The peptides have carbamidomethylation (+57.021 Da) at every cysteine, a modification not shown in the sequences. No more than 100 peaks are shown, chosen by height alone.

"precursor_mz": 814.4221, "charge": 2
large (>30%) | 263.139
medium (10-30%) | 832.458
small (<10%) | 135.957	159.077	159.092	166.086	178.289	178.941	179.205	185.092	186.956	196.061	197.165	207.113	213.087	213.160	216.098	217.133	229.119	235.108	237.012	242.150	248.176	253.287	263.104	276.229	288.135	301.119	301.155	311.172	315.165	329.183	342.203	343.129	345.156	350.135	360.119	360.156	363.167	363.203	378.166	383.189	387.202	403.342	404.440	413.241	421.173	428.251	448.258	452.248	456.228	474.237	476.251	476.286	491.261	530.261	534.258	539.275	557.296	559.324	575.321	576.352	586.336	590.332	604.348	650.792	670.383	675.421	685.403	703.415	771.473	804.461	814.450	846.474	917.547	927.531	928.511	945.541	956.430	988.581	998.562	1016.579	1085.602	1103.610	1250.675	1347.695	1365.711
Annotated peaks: y1 +F 166.086; y2 +P 263.139; y3 +D 378.166; b3 +KFS 363.203; b4 +Q 491.261; b5 +I 604.348; b6 +V 703.415; b7 +E 832.458; b8 +L 945.541; b9 +A 1016.579; b10 +S 1103.610; b11 +F 1250.675; b12 +D 1365.711; y3-H2O 360.156; b4-NH3 474.237; b5-H2O 586.336; b6-H2O 685.403; b8-H2O 927.531; b8-NH3 928.511; b9-H2O 998.562; b10-H2O 1085.602; b12-H2O 1347.695; a2 248.176; a5 576.352; a6 675.421; a7 804.461; a8 917.547; a9 988.581; internal AS 159.077; internal DP-CO 185.092; internal FS-CO 207.113; internal DP 213.087; internal IV 213.160; internal SQ 216.098; internal VE 229.119; internal FS 235.108; internal QI 242.150; internal FD 263.104; internal SQI-H2O 311.172; internal SQI 329.183; internal IVE 342.203; internal FSQ-H2O 345.156; internal SFD 350.135; internal FSQ 363.167; internal VELA 413.241; internal ASFD 421.173; internal SQIV 428.251; internal FSQI 476.251
Candidate: KFSQIVELASFDPF (0.99)
Modified residues: none | Monoisotopic mass: 1626.8294 Da | Mass error: +0.2 ppm | Explained intensity: 84% | Backbone bonds with an ion: 11 of 13 | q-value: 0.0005 | Precursor neutral mass: 1626.830 Da | Residues the ladder does not order: K1-S3

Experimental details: Source species: Caenorhabditis elegans. Enzymatic digestion was performed using chymotrypsin.